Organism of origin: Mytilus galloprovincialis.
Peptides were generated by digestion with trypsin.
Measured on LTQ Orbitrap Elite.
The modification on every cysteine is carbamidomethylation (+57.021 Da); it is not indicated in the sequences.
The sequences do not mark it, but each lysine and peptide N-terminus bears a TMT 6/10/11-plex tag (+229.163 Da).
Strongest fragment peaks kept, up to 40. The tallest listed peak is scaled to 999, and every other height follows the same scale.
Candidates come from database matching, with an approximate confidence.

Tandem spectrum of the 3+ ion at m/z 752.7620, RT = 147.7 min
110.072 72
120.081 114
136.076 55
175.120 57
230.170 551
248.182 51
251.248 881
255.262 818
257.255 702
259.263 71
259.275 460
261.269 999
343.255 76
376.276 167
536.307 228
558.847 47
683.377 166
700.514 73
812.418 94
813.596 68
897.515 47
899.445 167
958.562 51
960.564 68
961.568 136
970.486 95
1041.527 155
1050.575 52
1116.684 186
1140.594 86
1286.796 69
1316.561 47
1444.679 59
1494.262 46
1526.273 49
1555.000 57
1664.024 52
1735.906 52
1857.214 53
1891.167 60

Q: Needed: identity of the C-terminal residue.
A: Lysine, i.e. K.

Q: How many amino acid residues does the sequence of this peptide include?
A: It has 14 residues.

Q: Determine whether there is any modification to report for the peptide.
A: Nope.

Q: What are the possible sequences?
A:
  IKIGMDVAASEFCK, probability 99%

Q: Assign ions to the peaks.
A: immonium F 120.08, intact tag 230.17, b1 343.26, y1 376.28, y2 536.31, b6++ 558.85, y3 683.38, b2 700.51, y4 812.42, b3 813.60, y5 899.45, y6 970.49, y7 1041.53, b6 1116.68, y8 1140.59, b8 1286.80